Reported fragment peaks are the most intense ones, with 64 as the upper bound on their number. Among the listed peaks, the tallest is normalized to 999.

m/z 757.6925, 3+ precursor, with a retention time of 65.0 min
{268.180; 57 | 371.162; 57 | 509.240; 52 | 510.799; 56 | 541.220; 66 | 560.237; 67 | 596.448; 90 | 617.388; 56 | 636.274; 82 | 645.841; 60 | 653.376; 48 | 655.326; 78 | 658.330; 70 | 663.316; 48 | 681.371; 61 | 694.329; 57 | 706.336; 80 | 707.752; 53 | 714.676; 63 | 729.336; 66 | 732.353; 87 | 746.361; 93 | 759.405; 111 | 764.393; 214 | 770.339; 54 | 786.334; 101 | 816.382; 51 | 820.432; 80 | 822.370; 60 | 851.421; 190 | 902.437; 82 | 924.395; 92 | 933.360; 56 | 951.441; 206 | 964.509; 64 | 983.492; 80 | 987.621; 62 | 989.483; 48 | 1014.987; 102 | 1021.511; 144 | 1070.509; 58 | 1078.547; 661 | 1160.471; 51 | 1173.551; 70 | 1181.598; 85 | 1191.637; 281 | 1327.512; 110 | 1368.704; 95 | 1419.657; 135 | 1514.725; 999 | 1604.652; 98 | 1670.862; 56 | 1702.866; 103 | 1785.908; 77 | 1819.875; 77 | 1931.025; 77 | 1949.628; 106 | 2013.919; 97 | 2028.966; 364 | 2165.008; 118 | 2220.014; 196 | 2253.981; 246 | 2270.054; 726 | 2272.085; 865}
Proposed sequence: NQQDDGKM[+15.9949]FIGGLSWDTSKK
Conf.: secure
Not ruled out: -
Modified residues: oxidation on M8
Molecular formula: C97H151N27O34S
Calculated monoisotopic mass: 2270.0637 Da
Mass error: -3.6 ppm
Intensity explained: 27%
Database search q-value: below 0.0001
Ion assignments:
371.162: b3
764.393: y6
786.334: b7
851.421: y7
933.360: b8
964.509: y8
1014.987: y18²⁺
1021.511: y9
1070.509: y19-NH3²⁺
1078.547: y10
1191.637: y11
1670.862: y15
1785.908: y16
2028.966: y18

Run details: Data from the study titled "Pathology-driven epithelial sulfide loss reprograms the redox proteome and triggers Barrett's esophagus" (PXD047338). The sample was obtained from Homo sapiens. Sample details: material: esophageal biopsy. Protease used: trypsin. Measurements were performed with timsTOF Pro 2 as the instrument.